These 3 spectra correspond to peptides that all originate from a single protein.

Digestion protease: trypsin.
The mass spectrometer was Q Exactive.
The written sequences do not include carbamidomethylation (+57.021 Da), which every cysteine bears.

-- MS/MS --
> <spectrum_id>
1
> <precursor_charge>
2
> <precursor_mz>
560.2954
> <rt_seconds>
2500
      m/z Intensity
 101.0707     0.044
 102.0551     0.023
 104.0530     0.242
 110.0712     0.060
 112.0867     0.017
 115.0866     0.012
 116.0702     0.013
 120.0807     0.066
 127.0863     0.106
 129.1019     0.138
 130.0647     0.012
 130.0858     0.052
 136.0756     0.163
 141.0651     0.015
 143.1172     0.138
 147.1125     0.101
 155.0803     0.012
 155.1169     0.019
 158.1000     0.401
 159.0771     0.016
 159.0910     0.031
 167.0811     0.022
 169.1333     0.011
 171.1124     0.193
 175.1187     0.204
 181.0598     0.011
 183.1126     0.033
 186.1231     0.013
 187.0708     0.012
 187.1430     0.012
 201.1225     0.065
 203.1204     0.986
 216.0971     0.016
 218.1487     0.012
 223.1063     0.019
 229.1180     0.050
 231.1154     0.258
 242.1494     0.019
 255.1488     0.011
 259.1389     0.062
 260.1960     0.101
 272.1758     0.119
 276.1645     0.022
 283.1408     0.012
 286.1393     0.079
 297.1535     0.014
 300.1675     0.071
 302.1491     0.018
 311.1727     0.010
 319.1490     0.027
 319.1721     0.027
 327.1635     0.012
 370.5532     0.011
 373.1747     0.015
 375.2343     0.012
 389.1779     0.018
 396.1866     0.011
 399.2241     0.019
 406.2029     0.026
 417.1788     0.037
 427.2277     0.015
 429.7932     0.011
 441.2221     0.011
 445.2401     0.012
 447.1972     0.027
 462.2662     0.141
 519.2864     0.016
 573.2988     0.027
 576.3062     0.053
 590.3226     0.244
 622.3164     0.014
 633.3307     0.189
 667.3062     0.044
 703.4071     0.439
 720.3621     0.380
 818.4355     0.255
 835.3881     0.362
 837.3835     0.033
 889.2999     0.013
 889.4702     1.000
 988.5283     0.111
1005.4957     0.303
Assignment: MVADIQSVTR, 99%
Interpreted peaks:
| m/z | ion |
|---|---|
| 889.4702 | y8 |
| 203.1204 | a2 |
| 703.4071 | y6 |
| 231.1154 | b2 |
| 818.4355 | y7 |
| 590.3226 | y5 |
| 104.0530 | immonium M |
| 175.1187 | y1 |
| 171.1124 | internal VA |
| 462.2662 | y4 |
| 143.1172 | internal VA-28 |
| 988.5283 | y9 |
| 286.1393 | internal VAD |
| 201.1225 | internal VT |
| 259.1389 | y2-17 |
| 229.1180 | internal DI |
| 101.0707 | immonium Q |
| 417.1788 | b4 |
| 183.1126 | internal VT-18 |
| 573.2988 | y5-17 |
| 276.1645 | y2 |
| 242.1494 | internal IQ |
| 399.2241 | internal VADI |
| 302.1491 | b3 |
| 112.0867 | immonium R-17 |
| 159.0771 | internal AD-28 |
| 216.0971 | internal QS |
| 187.0708 | internal AD |
| 375.2343 | y3 |
| 445.2401 | y8(2+) |

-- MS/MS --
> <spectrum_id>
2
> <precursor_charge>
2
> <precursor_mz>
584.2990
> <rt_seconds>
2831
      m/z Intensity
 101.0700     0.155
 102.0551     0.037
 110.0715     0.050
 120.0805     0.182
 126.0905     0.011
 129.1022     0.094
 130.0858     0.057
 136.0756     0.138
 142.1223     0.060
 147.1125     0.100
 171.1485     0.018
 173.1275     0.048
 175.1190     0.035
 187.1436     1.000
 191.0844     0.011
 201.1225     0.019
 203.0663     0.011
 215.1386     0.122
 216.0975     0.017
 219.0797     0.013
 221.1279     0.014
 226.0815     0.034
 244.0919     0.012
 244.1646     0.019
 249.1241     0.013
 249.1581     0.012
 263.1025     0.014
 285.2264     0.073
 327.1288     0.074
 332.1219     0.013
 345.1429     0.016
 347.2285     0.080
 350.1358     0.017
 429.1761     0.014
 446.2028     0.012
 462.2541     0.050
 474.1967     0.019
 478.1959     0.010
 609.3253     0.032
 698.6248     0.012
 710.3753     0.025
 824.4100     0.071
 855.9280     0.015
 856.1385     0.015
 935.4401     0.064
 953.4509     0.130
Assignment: TIENTFDSIK, 99%
Interpreted peaks:
| m/z | ion |
|---|---|
| 187.1436 | a2 |
| 120.0805 | immonium F |
| 953.4509 | y8 |
| 215.1386 | b2 |
| 147.1125 | y1 |
| 129.1022 | y1-18 |
| 347.2285 | y3 |
| 327.1288 | internal ENT-18 |
| 824.4100 | y7 |
| 935.4401 | y8-18 |
| 130.0858 | y1-17 |
| 462.2541 | y4 |
| 173.1275 | internal SI-28 |
| 102.0551 | immonium E |
| 226.0815 | internal EN-18 |
| 609.3253 | y5 |
| 710.3753 | y6 |
| 201.1225 | internal SI |
| 350.1358 | internal FDS |
| 216.0975 | internal NT |
| 345.1429 | internal ENT |
| 263.1025 | internal FD |
| 221.1279 | internal TF-28 |
| 249.1241 | internal TF |
| 332.1219 | internal FDS-18 |
| 244.0919 | internal EN |
| 203.0663 | internal DS |
| 478.1959 | internal NTFD |

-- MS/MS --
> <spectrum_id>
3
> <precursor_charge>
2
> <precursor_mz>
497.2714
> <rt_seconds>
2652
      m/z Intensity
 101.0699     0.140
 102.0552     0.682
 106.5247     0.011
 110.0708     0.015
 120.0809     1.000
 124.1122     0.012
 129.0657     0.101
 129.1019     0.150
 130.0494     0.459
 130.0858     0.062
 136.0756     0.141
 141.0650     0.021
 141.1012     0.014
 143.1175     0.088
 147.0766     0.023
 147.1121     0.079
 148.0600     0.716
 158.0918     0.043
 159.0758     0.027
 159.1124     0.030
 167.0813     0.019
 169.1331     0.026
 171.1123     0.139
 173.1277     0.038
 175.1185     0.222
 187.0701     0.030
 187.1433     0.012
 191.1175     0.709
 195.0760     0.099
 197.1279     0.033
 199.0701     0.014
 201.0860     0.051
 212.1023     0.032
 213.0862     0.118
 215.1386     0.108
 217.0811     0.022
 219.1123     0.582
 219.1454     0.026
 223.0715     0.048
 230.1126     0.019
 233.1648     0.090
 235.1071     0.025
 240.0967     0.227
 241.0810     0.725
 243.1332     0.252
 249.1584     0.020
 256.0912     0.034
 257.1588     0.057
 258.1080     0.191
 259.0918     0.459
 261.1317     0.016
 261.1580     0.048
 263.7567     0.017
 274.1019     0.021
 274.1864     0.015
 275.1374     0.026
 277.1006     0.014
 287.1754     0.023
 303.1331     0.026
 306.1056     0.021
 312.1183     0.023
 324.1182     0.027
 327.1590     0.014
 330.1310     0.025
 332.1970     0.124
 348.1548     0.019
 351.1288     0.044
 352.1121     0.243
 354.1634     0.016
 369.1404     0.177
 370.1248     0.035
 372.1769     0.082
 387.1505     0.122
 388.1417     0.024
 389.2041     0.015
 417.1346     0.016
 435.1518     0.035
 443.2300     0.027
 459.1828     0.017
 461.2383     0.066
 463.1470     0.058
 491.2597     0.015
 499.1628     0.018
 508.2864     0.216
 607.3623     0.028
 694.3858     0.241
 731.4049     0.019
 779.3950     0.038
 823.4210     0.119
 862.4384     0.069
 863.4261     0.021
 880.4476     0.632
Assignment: IGESVSFVR, 99%
Interpreted peaks:
| m/z | ion |
|---|---|
| 120.0809 | immonium F |
| 102.0552 | immonium E |
| 880.4476 | y8 |
| 694.3858 | y6 |
| 175.1185 | y1 |
| 508.2864 | y4 |
| 171.1123 | b2 |
| 823.4210 | y7 |
| 143.1175 | a2 |
| 862.4384 | y8-18 |
| 257.1588 | y2-17 |
| 158.0918 | y1-17 |
| 256.0912 | internal GES-18 |
| 274.1019 | internal GES |
| 863.4261 | y8-17 |
| 274.1864 | y2 |
| 491.2597 | y4-17 |

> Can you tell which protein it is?
Methyl-accepting transducer domain-containing protein (HMPREF9195_01724, A0AA87TEA7, Treponema medium).

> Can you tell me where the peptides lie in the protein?
IGESVSFVR (311-319), MVADIQSVTR (367-376), TIENTFDSIK (377-386).

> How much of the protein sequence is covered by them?
The peptides include 29 of the 614 residues of the protein (5%).